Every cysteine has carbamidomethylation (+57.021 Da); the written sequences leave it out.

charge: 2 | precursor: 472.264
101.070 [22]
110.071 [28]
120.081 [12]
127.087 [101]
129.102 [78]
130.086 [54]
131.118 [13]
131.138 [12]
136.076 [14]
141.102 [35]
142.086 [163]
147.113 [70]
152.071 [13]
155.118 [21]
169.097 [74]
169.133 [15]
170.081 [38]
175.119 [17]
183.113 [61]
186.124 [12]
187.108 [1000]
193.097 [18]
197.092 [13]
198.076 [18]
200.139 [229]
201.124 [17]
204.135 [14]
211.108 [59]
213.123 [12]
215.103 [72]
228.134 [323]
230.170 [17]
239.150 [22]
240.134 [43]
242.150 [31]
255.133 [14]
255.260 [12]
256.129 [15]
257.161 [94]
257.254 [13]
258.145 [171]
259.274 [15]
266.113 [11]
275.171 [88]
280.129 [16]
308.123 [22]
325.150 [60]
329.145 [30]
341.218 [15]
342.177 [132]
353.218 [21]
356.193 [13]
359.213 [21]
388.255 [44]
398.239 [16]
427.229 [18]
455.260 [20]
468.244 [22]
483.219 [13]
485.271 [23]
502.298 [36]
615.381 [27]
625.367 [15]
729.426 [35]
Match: DVNLNIQK
Reliability: secure
PTMs: none
Elemental formula: C40H70N12O14
Calculated monoisotopic mass: 942.5134 Da
Bonds covered: 6 of 7
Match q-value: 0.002
Protein: Transglutaminase 1 (MGAL_10B021275, A0A8B6FEN0)
Protein positions: 75-82
Organism: Mytilus galloprovincialis
Precursor neutral mass: 942.513 Da
Assignments:
- y1, 147.11
- y2, 275.17
- y3, 388.26
- y4, 502.30
- y5, 615.38
- y6, 729.43
- b2, 215.10
- b3, 329.15
- y1-H2O, 129.10
- y1-NH3, 130.09
- y2-H2O, 257.16
- y2-NH3, 258.15
- y4-NH3, 485.27
- b2-H2O, 197.09
- a2, 187.11
- int(NL-CO), 200.14
- int(NL), 228.13
- int(IQ), 242.15
- int(LNI), 341.22
- int(NLN), 342.18
- int(NIQ), 356.19
- int(NLNI), 455.26
- imm(Q), 101.07

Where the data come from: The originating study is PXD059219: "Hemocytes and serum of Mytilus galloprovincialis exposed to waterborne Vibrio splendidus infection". Material from Mytilus galloprovincialis was analysed. Digestion was done with trypsin. The data come from LTQ Orbitrap Elite.